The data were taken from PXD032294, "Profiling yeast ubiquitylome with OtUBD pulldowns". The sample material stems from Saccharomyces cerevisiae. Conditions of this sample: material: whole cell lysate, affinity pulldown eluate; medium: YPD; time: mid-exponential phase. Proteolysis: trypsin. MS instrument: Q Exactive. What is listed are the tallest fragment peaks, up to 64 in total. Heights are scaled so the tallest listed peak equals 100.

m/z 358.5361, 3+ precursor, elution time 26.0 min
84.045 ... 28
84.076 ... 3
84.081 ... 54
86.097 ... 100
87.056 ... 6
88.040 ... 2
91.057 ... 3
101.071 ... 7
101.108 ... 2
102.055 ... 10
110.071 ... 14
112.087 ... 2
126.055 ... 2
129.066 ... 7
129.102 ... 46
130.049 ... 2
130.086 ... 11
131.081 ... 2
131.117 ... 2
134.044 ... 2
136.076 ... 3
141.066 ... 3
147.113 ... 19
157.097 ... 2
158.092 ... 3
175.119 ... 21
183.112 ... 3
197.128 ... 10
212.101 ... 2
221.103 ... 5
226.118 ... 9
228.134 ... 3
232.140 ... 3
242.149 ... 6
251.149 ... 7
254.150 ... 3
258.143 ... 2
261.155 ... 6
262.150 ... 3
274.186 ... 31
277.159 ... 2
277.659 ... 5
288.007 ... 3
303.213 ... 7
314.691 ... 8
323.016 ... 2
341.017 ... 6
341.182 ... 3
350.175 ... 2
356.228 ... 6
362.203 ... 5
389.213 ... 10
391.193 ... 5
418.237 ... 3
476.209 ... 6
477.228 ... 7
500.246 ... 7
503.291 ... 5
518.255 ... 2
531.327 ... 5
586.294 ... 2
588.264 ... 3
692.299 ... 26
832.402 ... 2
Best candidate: IKNLQDTNK - high
Theoretical neutral mass: 1072.5877 Da
Precursor error: -1.1 ppm
Explained intensity: 52%
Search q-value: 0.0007
Protein: Golgi to ER traffic protein 2 (GET2, P40056)
Protein positions: 225-233
Peak identities:
84.045 ... 28 (imm Q-NH3)
84.076 ... 3 (none)
84.081 ... 54 (imm K-NH3)
86.097 ... 100 (imm L/I)
87.056 ... 6 (imm N)
88.040 ... 2 (imm D)
91.057 ... 3 (none)
101.071 ... 7 (imm Q)
101.108 ... 2 (imm K)
102.055 ... 10 (none)
110.071 ... 14 (none)
112.087 ... 2 (none)
126.055 ... 2 (none)
129.066 ... 7 (none)
129.102 ... 46 (y1-H2O)
130.049 ... 2 (none)
130.086 ... 11 (y1-NH3)
131.081 ... 2 (y2^2+)
131.117 ... 2 (none)
134.044 ... 2 (none)
136.076 ... 3 (none)
141.066 ... 3 (none)
147.113 ... 19 (y1)
157.097 ... 2 (none)
158.092 ... 3 (none)
175.119 ... 21 (none)
183.112 ... 3 (none)
197.128 ... 10 (none)
212.101 ... 2 (none)
221.103 ... 5 (none)
226.118 ... 9 (none)
228.134 ... 3 (none)
232.140 ... 3 (none)
242.149 ... 6 (none)
251.149 ... 7 (none)
254.150 ... 3 (none)
258.143 ... 2 (none)
261.155 ... 6 (y2)
262.150 ... 3 (none)
274.186 ... 31 (none)
277.159 ... 2 (none)
277.659 ... 5 (none)
288.007 ... 3 (none)
303.213 ... 7 (none)
314.691 ... 8 (none)
323.016 ... 2 (none)
341.017 ... 6 (none)
341.182 ... 3 (none)
350.175 ... 2 (none)
356.228 ... 6 (b3)
362.203 ... 5 (y3)
389.213 ... 10 (none)
391.193 ... 5 (none)
418.237 ... 3 (none)
476.209 ... 6 (none)
477.228 ... 7 (y4)
500.246 ... 7 (none)
503.291 ... 5 (none)
518.255 ... 2 (none)
531.327 ... 5 (none)
586.294 ... 2 (none)
588.264 ... 3 (y5-NH3)
692.299 ... 26 (none)
832.402 ... 2 (none)